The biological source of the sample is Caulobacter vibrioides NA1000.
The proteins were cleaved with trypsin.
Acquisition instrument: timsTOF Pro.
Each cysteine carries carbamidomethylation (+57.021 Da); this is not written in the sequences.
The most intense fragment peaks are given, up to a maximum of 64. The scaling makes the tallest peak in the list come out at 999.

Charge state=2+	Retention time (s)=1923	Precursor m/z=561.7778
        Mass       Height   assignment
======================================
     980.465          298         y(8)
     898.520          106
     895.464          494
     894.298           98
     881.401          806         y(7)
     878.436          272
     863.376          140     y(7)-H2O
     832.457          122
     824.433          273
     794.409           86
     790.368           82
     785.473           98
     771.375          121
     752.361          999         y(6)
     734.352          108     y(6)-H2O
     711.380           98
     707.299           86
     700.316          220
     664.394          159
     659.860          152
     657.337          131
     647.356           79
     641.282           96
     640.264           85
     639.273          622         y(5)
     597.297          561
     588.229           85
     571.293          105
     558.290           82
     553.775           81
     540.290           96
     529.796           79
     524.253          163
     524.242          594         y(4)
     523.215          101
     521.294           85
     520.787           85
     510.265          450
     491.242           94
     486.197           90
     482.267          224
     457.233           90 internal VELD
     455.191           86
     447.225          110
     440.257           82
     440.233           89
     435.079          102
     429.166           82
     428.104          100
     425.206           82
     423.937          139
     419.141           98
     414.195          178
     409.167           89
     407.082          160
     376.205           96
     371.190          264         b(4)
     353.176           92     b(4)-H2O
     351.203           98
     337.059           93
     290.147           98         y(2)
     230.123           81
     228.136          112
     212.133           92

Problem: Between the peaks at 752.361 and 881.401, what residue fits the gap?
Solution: A gap of 129.040 fits glutamate (E), residue mass 129.043.

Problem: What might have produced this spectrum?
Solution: AAVELDSFDR (firm)
Probable co-eluting peptide: DLANLSATYR (2+, m/z 562.29): 414.195 [b(4)], 510.265 [y(4)], 597.297 [y(5)], 895.464 [y(8)]